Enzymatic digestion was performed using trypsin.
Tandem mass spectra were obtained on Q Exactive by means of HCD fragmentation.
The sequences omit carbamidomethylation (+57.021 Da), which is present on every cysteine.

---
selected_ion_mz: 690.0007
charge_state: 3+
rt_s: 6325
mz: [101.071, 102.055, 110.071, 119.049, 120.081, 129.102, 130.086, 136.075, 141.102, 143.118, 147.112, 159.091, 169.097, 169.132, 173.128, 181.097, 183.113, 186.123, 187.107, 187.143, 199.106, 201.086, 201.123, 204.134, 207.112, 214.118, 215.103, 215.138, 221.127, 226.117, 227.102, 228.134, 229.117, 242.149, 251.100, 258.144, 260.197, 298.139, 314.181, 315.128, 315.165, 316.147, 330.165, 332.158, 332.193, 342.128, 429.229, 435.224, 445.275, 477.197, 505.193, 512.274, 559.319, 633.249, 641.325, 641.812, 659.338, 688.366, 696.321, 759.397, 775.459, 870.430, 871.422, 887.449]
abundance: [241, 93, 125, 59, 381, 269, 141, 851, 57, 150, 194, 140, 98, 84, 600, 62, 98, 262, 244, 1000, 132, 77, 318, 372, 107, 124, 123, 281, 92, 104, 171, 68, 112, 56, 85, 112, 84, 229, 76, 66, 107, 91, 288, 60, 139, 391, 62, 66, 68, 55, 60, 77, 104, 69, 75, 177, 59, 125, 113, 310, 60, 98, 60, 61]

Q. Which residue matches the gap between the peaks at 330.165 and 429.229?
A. With a residue mass of 99.068, valine (V) matches the gap of 99.064.

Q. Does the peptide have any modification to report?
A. No modification to report.

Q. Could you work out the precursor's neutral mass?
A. Applying (m/z − 1.00728) × 3 yields 2066.980 Da.

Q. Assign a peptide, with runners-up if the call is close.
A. TIDVTFPEDYQAENLQGK - secure

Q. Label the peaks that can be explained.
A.
ion	m/z
imm Q	101.071
imm E	102.055
imm F	120.081
y1-H2O	129.102
y1-NH3	130.086
imm Y	136.075
y1	147.112
VT-CO internal	173.128
VT-H2O internal	183.113
y2-H2O	186.123
y2-NH3	187.107
a2	187.143
PE-CO internal	199.106
AE internal	201.086
VT internal	201.123
y2	204.134
DV internal	215.103
b2	215.138
PE internal	227.102
NL internal	228.134
ID internal	229.117
LQ internal	242.149
DVT-H2O internal	298.139
y3-H2O	314.181
AEN internal	315.128
y3-NH3	315.165
DVT internal	316.147
b3	330.165
y3	332.193
PED internal	342.128
b4	429.229
y8-H2O++	435.224
y4	445.275
PEDY internal	505.193
b5-H2O	512.274
y5	559.319
PEDYQ internal	633.249
b6-H2O	659.338
y6	688.366
y12++	696.321
y7	759.397
y8-NH3	870.430
y8	887.449